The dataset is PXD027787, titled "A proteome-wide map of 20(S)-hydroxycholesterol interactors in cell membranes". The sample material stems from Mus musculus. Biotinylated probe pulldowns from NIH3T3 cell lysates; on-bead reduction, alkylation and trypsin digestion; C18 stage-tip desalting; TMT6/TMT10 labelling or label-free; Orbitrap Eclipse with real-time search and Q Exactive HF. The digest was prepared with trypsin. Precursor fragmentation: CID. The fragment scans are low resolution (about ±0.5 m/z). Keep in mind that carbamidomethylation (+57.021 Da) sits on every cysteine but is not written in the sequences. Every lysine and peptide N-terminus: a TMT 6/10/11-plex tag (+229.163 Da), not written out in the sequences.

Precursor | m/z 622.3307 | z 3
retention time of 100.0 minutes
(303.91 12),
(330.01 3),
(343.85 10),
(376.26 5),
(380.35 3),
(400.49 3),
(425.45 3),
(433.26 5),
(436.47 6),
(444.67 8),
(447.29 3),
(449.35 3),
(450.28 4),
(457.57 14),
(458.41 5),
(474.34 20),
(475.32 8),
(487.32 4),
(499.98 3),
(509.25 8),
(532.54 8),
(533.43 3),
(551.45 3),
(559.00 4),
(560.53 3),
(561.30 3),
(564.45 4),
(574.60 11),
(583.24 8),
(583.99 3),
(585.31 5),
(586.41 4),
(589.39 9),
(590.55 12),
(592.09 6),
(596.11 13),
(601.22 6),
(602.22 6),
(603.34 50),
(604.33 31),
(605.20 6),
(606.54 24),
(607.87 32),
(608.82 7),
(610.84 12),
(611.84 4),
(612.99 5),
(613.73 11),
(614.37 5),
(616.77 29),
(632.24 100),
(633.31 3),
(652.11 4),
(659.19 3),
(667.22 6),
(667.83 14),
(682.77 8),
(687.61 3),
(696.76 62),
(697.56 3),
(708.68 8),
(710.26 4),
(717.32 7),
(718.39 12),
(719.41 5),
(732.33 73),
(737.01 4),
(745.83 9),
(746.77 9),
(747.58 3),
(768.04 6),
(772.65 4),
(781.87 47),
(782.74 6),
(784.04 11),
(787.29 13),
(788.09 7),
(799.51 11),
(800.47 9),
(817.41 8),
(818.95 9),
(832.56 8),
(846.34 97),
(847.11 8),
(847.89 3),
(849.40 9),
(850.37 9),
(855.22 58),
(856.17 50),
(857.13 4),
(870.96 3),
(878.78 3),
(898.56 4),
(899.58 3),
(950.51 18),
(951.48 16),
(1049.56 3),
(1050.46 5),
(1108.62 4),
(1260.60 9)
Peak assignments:
474.34 → y4+
603.34 → y5+ +E
718.39 → y6+ +D
849.40 → y7+ +M
950.51 → y8+ +T
1049.56 → y9+ +V
450.28 → b2+ +GY
606.54 → b3+ +R
303.91 → b3++
574.60 → b8++
632.24 → b9++ +D
696.76 → b10++ +E
732.33 → b11++ +A
781.87 → b12++ +V
846.34 → b13++ +E
585.31 → y5-H2O+
589.39 → b3-NH3+
799.51 → b5-NH3+
898.56 → b6-NH3+
616.77 → parent-H2O+++
475.32 → y4+ iso1
719.41 → y6+ iso1
899.58 → b6-NH3+ iso1
First choice: GYRPLVTMDEAVER
Confidence: 0.99
Other candidates: n/a
Modifications: only the fixed ones | Calculated mass: 1863.9716 Da | Mass error: -0.7 ppm | Explained intensity: 50% | Cleavages seen: 11 of 13 | Protein match: Sterol-4-alpha-carboxylate 3-dehydrogenase, decarboxylating (Nsdhl, Q9R1J0) | Residues: 337-350 | Taxon: Mus musculus | Specificity: one end was not made by the enzyme